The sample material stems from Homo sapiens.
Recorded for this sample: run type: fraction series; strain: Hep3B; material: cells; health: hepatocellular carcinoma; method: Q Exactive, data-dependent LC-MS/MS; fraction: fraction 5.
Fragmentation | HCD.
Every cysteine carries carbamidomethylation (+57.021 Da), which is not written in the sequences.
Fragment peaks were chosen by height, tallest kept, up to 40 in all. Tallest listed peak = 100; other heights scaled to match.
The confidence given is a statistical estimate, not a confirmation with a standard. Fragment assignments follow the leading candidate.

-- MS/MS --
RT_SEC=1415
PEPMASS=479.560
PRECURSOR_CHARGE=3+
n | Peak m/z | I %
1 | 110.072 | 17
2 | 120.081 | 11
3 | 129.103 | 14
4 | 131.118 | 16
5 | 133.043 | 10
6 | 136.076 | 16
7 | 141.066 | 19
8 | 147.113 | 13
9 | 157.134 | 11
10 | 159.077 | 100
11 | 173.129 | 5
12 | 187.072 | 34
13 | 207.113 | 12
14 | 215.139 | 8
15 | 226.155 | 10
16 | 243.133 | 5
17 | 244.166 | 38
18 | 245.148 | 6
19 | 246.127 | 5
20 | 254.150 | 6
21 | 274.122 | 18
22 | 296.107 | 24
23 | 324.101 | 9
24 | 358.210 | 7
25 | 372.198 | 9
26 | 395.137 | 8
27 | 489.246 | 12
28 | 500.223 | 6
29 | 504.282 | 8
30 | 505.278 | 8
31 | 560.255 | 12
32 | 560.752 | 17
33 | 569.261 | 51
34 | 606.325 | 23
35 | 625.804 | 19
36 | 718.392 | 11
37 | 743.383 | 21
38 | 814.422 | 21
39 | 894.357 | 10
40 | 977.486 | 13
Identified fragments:
y1 +K 147.113
y2 +P 244.166
y3 +N 358.210
y4 +F 505.278
y5 +T 606.325
y6 +H 743.383
y6^2+ 372.198
y7 +A 814.422
y8 +Y 977.486
y8^2+ 489.246
y9^2+ +C 569.261
y10^2+ +L 625.804
b2 +DA 187.072
y1-18 129.103
y2-18 226.155
y9-18^2+ 560.255
y9-17^2+ 560.752
a2 159.077
LC-28 internal 246.127
LC internal 274.122
CY-28 internal 296.107
CY internal 324.101
CYA internal 395.137
HTFN internal 500.223
immonium H 110.072
immonium F 120.081
immonium C(cam) 133.043
immonium Y 136.076
Peptide call: DALCYAHTFNPK
ID confidence: secure, 99%
Chemical formula: C64H93N17O19S
Calculated monoisotopic mass: 1435.6554 Da
Bonds covered: 10 of 11
Observed mass: 1435.658 Da